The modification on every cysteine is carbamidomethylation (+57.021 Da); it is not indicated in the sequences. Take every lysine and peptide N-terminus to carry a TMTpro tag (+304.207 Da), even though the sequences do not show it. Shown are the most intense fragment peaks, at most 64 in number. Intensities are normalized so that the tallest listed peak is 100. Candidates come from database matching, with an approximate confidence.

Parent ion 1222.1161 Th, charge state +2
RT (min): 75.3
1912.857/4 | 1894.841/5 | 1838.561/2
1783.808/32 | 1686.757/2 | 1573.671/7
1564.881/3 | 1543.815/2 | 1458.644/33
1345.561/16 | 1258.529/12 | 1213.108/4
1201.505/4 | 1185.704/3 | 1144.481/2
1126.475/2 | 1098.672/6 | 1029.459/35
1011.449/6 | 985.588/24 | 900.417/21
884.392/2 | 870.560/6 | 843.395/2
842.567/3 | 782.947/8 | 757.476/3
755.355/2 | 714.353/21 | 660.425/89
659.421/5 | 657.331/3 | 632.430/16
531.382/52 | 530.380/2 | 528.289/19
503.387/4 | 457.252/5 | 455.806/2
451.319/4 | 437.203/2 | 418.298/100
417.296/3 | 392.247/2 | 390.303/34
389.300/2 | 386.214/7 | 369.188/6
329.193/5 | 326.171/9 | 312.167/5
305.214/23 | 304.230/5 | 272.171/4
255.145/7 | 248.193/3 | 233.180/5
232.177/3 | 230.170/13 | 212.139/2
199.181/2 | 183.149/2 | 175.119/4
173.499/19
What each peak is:
175.119	y_1 +R
272.171	y_2 +P
329.193	y_3 +G
386.214	y_4 +G
457.252	y_5 +A
528.289	y_6 +A
657.331	y_7 +E
714.353	y_8 +G
843.395	y_9 +E
900.417	y_10 +G
1029.459	y_11 +E
1144.481	y_12 +D
1201.505	y_13 +G
1258.529	y_14 +G
1345.561	y_15 +S
1458.644	y_16 +L
1573.671	y_17 +D
1686.757	y_18 +L
1783.808	y_19 +P
1912.857	y_20 +E
418.298	b_1 +L
531.382	b_2 +L
660.425	b_3 +E
757.476	b_4 +P
870.560	b_5 +L
985.588	b_6 +D
1098.672	b_7 +L
1185.704	b_8 +S
1543.815	b_12
255.145	y_2-NH3
312.167	y_3-NH3
369.188	y_4-NH3
1011.449	y_11-H2O
1126.475	y_12-H2O
1894.841	y_20-H2O
390.303	a_1
503.387	a_2
632.430	a_3
842.567	a_5
1213.108	p-H2O^2+
326.171	PLD internal
305.214	whole tag
Putative peptide: LLEPLDLSGGDEGEGEAAGGPR (prob. 0.99)
Modified residues: only the fixed ones
Mass error: -0.9 ppm
Matched intensity: 88%
Precursor neutral mass: 2442.218 Da
Order not shown by the fragments: none

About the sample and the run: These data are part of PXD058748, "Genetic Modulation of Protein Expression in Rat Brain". The sample is from Rattus norvegicus. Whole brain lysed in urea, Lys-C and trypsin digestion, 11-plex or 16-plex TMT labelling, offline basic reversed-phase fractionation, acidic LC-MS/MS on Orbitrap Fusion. Sample conditions: material: whole brain. Enzyme: trypsin. MS/MS on Orbitrap Fusion, fragmentation by HCD.